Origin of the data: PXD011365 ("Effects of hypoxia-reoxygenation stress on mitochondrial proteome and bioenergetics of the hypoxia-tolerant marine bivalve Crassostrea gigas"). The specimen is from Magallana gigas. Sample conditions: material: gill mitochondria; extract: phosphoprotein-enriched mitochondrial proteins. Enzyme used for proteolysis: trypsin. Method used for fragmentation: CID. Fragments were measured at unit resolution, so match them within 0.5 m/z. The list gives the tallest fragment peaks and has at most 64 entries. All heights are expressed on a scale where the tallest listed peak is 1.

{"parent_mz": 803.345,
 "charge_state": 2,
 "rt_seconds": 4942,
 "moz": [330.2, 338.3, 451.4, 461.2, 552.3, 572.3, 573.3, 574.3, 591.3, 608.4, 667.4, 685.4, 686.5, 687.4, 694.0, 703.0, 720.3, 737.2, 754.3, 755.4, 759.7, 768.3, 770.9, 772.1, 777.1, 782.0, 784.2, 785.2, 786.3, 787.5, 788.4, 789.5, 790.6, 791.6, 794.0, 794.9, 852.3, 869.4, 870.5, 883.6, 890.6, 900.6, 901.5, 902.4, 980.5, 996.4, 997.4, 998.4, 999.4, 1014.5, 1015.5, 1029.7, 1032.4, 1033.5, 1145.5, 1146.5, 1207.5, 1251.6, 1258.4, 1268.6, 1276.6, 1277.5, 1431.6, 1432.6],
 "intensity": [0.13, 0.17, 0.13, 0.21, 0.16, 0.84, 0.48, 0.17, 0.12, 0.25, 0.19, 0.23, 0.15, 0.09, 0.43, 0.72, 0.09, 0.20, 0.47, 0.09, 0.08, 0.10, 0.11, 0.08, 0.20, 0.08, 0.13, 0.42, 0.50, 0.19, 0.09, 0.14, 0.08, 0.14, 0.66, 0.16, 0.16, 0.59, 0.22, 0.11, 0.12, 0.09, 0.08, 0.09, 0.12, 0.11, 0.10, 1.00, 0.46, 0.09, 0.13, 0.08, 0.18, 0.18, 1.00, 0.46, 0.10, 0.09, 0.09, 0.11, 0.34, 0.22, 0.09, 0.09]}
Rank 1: SNQMFEDSDTLYR, firm, 99%
Matched intensity: 56%
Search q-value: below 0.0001
Residues the ladder does not order: S1-N2
Matched peaks: b3 (330.2), y2 (338.3), y3 (451.4), b4 (461.2), y4 (552.3), b5-NH3 (591.3), b5 (608.4), y5 (667.4), y11++ (703.0), b6-NH3 (720.3), b6 (737.2), y6 (754.3), y6 M+1 (755.4), p-H2O++ (794.0), b7 (852.3), y7 (869.4), y7 M+1 (870.5), y8 (998.4), y8 M+1 (999.4), y9 (1145.5), y9 M+1 (1146.5), b11-NH3 (1251.6), b11 (1268.6), y10 (1276.6), y10 M+1 (1277.5), b12 (1431.6), b12 M+1 (1432.6)